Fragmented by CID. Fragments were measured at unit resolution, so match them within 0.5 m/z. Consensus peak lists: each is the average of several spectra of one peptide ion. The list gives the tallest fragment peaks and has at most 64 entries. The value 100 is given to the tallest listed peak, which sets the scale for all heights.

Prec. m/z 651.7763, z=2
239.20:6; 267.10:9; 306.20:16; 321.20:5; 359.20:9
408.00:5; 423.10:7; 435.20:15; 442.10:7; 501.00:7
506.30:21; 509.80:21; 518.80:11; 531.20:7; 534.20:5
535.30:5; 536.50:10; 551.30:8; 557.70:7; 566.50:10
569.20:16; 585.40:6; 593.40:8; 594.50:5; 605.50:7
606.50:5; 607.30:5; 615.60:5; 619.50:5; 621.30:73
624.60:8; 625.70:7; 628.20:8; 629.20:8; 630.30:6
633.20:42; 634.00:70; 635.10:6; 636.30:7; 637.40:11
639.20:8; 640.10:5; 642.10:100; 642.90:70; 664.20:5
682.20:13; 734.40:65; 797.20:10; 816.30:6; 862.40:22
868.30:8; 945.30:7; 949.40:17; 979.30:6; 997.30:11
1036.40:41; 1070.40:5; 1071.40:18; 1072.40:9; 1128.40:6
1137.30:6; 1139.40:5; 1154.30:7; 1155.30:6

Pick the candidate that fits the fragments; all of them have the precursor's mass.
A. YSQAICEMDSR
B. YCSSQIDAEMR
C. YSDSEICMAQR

YCSSQIDAEMR, option B. Matching the b and y ions to the spectrum gives 3 for A, 17 for B and 2 for C.

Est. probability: 99%
Fragment annotation: a2 at 239.20, b2 at 267.10, y2 at 306.20, b4-H2O at 423.10, y3 at 435.20, y4 at 506.30, y9-H2O++ at 509.80, y9++ at 518.80, b5-H2O at 551.30, b5 at 569.20, y5 at 621.30, b6-H2O at 664.20, b6 at 682.20, y6 at 734.40, b7 at 797.20, y7 at 862.40, b8 at 868.30, y8 at 949.40, b9-H2O at 979.30, b9 at 997.30, y9 at 1036.40, b10 at 1128.40, y10 at 1139.40